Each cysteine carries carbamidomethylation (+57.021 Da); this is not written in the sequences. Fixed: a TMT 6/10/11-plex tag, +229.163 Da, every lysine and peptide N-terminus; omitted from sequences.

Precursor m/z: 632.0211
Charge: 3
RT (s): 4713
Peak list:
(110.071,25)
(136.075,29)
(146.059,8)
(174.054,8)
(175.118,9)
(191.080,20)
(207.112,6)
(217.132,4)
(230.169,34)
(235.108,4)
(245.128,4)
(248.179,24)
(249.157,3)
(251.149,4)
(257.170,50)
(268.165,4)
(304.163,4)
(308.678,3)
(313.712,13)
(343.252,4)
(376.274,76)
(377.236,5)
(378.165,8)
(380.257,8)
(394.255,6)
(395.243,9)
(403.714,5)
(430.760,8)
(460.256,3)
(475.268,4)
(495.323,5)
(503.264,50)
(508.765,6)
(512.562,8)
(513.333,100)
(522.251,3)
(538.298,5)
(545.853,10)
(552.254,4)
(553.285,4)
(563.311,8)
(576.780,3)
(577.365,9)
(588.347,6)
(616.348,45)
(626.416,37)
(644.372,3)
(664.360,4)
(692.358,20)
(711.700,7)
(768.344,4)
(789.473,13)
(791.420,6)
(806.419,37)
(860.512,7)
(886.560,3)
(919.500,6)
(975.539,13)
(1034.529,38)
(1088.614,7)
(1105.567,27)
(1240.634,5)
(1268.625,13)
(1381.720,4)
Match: SGELW(+3.99)LDAYLHK
Confidence: 90%
Molecular formula: C82[13C]8H138N18[15N]2O24
Calculated mass: 1893.0402 Da
Mass error: +0.7 ppm
Matched intensity: 73%
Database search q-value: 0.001
Protein: Acyl-CoA 6-desaturase (Fads2, Q9Z0R9)
Neutral mass: 1893.041 Da
Marked peaks: 376.274 y1, 513.333 y2, 257.170 y2++, 626.416 y3, 313.712 y3++, 789.473 y4, 395.243 y4++, 860.512 y5, 430.760 y5++, 975.539 y6, 1088.614 y7, 503.264 b3, 616.348 b4, 806.419 b5, 919.500 b6, 1034.529 b7, 1105.567 b8, 1268.625 b9, 1381.720 b10, 495.323 y2-H2O, 475.268 a3, 1240.634 a9, 207.112 int(AY-CO), 235.108 int(AY), 251.149 int(LH), 304.163 int(LW(+3.99)), 110.071 imm. H, 136.075 imm. Y, 230.169 whole tag

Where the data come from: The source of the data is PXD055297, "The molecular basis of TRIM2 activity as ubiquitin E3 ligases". Organisms in this study: Homo sapiens and Mus musculus. Protease used: trypsin. Fragmentation type: HCD.